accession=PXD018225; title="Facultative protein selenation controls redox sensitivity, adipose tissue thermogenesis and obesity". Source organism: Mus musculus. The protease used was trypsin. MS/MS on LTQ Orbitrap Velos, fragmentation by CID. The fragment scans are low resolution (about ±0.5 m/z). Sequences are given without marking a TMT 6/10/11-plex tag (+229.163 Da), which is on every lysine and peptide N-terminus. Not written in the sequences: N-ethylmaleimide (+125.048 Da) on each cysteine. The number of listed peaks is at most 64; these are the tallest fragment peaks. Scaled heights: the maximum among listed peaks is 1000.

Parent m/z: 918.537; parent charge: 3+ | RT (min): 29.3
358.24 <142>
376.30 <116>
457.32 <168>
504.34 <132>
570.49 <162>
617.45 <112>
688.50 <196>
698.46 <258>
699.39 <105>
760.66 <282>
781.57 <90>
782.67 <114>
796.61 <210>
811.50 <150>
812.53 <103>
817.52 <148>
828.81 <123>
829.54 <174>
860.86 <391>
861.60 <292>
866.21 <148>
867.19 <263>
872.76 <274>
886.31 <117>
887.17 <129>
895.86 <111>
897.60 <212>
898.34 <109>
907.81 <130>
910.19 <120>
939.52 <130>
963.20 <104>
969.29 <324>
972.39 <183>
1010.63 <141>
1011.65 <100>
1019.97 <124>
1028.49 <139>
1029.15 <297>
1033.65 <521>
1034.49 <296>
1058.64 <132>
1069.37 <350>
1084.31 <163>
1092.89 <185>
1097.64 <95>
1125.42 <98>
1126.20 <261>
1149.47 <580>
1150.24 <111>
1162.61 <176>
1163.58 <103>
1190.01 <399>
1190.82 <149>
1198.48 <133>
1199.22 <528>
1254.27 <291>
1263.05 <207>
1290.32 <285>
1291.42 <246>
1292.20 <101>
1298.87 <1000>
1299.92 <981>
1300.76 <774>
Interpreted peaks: 376.30 y1+ +K | 504.34 y2+ +Q | 617.45 y3+ +L | 688.50 y4+ +A | 817.52 y5+ +E | 1033.65 y7+ +SE | 1162.61 y8+ +E | 760.66 y9++ +K | 872.76 y11++ +SH | 972.39 y13++ +QA | 1028.49 y14++ +L | 1092.89 y15++ +Q | 1149.47 y16++ +L | 358.24 b1+ +Q | 457.32 b2+ +V | 570.49 b3+ +L | 698.46 b4+ +Q | 811.50 b5+ +L | 939.52 b6+ +Q | 1010.63 b7+ +A | 1097.64 b8+ +S | 796.61 b10++ +HK | 860.86 b11++ +E | 969.29 b13++ +SE | 1069.37 b15++ +EA | 1190.01 b17++ +LQ | 699.39 b4+ iso1 | 1011.65 b7+ iso1 | 1034.49 y7+ iso1 | 1163.58 y8+ iso1
Candidates, best first:
* QVLQLQASHKESEEALQK, probability 0.99
Backbone bonds with an ion: 16 of 17; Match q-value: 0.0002; Stretches of unproven order: S12-E13